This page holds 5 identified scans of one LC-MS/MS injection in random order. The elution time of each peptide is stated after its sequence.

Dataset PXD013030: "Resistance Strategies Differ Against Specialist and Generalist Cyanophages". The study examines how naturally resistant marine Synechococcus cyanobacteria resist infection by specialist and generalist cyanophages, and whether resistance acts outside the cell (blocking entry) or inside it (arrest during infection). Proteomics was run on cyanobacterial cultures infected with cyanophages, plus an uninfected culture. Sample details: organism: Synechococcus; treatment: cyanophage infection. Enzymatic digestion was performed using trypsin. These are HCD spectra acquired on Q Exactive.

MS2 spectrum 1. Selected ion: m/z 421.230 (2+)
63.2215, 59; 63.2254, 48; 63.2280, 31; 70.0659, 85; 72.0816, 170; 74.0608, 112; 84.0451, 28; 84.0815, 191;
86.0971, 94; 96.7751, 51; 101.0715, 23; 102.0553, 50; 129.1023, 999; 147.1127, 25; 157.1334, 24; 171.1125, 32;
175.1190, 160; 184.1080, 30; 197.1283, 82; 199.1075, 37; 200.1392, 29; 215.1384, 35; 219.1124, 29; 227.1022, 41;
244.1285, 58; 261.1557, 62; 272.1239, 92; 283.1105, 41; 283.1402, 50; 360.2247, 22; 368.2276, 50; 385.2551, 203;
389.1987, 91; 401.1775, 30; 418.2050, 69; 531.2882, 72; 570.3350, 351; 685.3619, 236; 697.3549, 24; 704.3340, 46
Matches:
  [Carbamidomethyl]-VDGQPLR (0.85)
  none of these (0.15)
Fragment matches: 175.1190: y1, 385.2551: y3, 570.3350: y5, 685.3619: y6, 272.1239: b2, 368.2276: y3-NH3, 129.1023: a1, 244.1285: a2, 283.1402: int(GQP), 70.0659: imm P, 72.0816: imm V, 84.0451: imm Q-NH3, 86.0971: imm L/I, 101.0715: imm Q
tR = 50.6 min

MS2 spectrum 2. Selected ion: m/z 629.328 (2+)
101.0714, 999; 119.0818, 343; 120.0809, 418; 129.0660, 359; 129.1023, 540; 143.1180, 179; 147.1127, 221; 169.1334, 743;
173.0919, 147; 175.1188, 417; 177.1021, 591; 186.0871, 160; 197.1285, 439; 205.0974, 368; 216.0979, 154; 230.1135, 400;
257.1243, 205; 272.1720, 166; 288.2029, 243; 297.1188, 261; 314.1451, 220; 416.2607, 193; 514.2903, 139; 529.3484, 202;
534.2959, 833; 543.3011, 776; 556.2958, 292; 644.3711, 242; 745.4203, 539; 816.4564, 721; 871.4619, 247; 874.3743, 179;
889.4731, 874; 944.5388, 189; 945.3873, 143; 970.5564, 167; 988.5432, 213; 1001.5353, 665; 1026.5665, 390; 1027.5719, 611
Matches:
  GAQGQATDIQIR (0.99)
Fragment matches: 175.1188: y1, 288.2029: y2, 416.2607: y3, 529.3484: y4, 644.3711: y5, 745.4203: y6, 816.4564: y7, 1001.5353: y9, 129.0660: b2, 257.1243: b3, 314.1451: b4, 556.2958: y10-H2O(2+), 297.1188: b4-NH3, 101.0714: a2
tR = 82.7 min

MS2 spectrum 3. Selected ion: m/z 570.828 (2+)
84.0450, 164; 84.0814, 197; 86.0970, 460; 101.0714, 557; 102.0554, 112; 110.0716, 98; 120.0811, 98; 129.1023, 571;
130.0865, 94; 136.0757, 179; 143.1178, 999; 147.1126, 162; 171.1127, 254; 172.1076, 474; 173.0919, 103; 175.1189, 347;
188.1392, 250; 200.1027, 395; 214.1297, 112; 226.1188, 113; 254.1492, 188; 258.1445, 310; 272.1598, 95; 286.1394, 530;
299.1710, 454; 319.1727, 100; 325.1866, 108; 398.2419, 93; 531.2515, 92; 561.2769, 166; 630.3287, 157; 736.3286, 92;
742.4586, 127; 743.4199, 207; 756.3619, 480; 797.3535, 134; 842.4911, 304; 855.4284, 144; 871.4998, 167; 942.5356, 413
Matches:
  [Carbamidomethyl]-LQVIAQQQR (0.85)
  none of these (0.15)
Fragment matches: 175.1189: y1, 630.3287: y5, 743.4199: y6, 842.4911: y7, 171.1127: b1, 299.1710: b2, 398.2419: b3, 143.1178: a1, 84.0450: imm Q-NH3, 86.0970: imm L/I, 101.0714: imm Q
tR = 73.9 min

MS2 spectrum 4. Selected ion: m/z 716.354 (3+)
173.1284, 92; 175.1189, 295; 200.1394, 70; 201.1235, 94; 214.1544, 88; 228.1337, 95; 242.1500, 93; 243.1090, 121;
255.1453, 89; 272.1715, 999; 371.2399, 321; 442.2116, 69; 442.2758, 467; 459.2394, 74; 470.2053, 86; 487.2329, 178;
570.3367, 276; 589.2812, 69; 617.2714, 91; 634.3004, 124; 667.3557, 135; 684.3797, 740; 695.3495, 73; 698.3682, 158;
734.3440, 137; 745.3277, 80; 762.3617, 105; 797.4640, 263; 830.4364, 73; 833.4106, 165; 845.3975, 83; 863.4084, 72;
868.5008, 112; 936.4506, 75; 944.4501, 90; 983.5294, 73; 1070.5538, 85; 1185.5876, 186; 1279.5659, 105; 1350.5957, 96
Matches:
  AGMNLFQTVDSDALNQAVPR (0.99)
Fragment matches: 175.1189: y1, 272.1715: y2, 371.2399: y3, 442.2758: y4, 570.3367: y5, 684.3797: y6, 797.4640: y7, 868.5008: y8, 983.5294: y9, 1070.5538: y10, 1185.5876: y11, 487.2329: b5, 634.3004: b6, 762.3617: b7, 863.4084: b8, 1279.5659: b12, 1350.5957: b13, 255.1453: y2-NH3, 667.3557: y6-NH3, 470.2053: b5-NH3, 617.2714: b6-NH3, 745.3277: b7-NH3, 845.3975: b8-H2O, 459.2394: a5, 173.1284: int(TV-CO), 200.1394: int(NL-CO), 201.1235: int(TV), 228.1337: int(NL), 243.1090: int(NQ)
tR = 198.9 min

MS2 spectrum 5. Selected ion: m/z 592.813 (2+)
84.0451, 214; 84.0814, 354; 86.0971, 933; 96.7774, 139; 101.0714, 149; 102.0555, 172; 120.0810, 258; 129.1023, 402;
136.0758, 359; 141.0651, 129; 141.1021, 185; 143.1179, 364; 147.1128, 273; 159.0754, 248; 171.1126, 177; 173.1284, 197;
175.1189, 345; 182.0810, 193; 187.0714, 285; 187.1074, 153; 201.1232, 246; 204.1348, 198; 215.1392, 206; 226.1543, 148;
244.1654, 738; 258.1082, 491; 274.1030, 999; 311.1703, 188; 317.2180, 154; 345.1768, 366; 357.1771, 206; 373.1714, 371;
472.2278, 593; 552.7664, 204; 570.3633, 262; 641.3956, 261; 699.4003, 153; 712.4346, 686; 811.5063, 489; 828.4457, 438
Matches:
  ADAVEVQLDPK (0.99)
Fragment matches: 147.1128: y1, 244.1654: y2, 699.4003: y6, 828.4457: y7, 187.0714: b2, 258.1082: b3, 357.1771: b4, 129.1023: y1-H2O, 226.1543: y2-H2O, 159.0754: a2, 84.0451: imm E-H2O, 84.0814: imm K-NH3, 86.0971: imm L/I, 101.0714: imm Q, 102.0555: imm E
tR = 103.1 min